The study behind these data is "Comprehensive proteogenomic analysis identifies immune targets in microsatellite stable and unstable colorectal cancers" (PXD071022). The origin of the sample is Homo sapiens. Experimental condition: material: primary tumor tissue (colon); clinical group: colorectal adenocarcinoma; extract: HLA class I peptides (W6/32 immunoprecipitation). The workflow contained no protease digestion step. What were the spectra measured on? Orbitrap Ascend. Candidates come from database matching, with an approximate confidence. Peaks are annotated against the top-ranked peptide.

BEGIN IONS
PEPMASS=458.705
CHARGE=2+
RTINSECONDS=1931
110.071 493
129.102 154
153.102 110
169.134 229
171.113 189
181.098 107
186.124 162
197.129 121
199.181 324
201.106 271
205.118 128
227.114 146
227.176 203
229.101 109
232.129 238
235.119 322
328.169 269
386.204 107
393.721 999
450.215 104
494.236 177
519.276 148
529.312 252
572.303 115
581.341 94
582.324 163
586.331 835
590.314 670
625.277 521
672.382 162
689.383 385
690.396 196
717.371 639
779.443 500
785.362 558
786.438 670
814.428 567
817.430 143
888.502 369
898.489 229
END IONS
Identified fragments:
* 785.362 = y8
* 229.101 = b2 +MP
* 625.277 = b6
* 201.106 = a2
* 110.071 = Imm-H
Ranking:
* MPSTHAMAA (confidence 0.90)
Modified residues: none; Cleavages seen: 3 of 8; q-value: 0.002; Source protein: Sphingosine-1-phosphate phosphatase 2 (SGPP2, Q8IWX5); Location: 162-170; Residues the ladder does not order: S3-A6, M7-A9
Probably co-isolated: MPVAEGKSV (2+), giving y2 205.118, b3 328.169, y5 519.276, y6 590.314, y7 689.383, y8 786.438